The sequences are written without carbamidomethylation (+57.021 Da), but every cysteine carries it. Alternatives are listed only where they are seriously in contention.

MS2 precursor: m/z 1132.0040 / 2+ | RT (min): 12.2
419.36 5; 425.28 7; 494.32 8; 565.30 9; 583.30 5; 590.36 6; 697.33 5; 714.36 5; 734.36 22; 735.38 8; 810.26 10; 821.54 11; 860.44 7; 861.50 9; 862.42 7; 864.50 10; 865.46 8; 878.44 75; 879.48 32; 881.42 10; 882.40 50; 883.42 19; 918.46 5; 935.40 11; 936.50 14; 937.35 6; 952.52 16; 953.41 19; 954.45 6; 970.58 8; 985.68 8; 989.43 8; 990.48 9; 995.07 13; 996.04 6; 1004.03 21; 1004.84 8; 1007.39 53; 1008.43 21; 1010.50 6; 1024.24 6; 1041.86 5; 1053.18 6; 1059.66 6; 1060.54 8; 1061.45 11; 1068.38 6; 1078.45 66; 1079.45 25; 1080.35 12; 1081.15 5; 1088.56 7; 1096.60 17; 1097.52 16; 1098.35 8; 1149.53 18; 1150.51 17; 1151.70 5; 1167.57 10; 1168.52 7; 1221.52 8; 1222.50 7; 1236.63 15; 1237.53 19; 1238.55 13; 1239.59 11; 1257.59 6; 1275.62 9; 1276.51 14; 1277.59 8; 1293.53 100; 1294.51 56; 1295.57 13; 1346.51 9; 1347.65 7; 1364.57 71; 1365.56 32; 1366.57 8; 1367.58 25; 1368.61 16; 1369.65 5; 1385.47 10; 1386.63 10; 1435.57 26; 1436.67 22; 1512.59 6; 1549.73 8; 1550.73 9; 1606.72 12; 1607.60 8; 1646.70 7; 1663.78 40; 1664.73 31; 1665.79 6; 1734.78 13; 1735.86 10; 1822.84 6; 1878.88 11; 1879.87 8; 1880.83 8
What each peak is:
mz,ion
419.36,y4
590.36,y6 +GN
734.36,y8 +GS
878.44,y10 +GS
1007.39,y11 +E
1078.45,y12 +A
1149.53,y13 +A
1236.63,y14 +S
1293.53,y15 +G
1364.57,y16 +A
1435.57,y17 +A
1549.73,y18 +N
1606.72,y19 +G
1663.78,y20 +G
1734.78,y21 +A
1878.88,y23 +GS
1004.03,y24++ +Q
714.36,b8
1385.47,b16
860.44,y10-H2O
989.43,y11-H2O
990.48,y11-NH3
1060.54,y12-H2O
1061.45,y12-NH3
1275.62,y15-H2O
1276.51,y15-NH3
1646.70,y20-NH3
995.07,y24-H2O++
425.28,b4-NH3
583.30,b6-NH3
697.33,b8-NH3
810.26,b9-H2O
881.42,b10-H2O
882.40,b10-NH3
952.52,b11-H2O
953.41,b11-NH3
1010.50,b12-NH3
1167.57,b14-H2O
1367.58,b16-H2O
1512.59,b18-NH3
735.38,y8 iso1
879.48,y10 iso1
883.42,b10-NH3 iso1
954.45,b11-NH3 iso1
1008.43,y11 iso1
1079.45,y12 iso1
1277.59,y15-NH3 iso1
1294.51,y15 iso1
1365.56,y16 iso1
1368.61,b16-H2O iso1
1386.63,b16 iso1
1436.67,y17 iso1
1550.73,y18 iso1
1607.60,y19 iso1
1664.73,y20 iso1
1735.86,y21 iso1
1879.87,y23 iso1
Assignment: QQQGSAGGNAAGSAAEGSGSGNASNK
Estimated probability: 99%
Modifications: none; Calculated mass: 2261.9857 Da; Error: +3.4 ppm; Source protein: Coatomer subunit beta (betaCOP, P45437); Position in protein: 502-527; Measured neutral mass: 2261.993 Da; Residues whose order the peaks leave open: G4-S5, G17-S18, G19-S20, G21-N22, A23-K26

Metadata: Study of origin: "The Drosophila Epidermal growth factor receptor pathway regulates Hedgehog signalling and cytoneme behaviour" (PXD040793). The sample derives from Drosophila melanogaster. Recorded for this sample: material: whole larvae; genotype: act-Gal4, Gal80ts > UAS-Ihog-RFP; treatment: RFP-Trap pull-down of Ihog-RFP; time: 18 h transgene expression; extract: RFP-Trap immunoprecipitate. The protein sample was treated with trypsin for digestion. MS2 spectra: CID, acquired on LTQ Orbitrap Velos. Fragment m/z values are accurate only to about 0.5.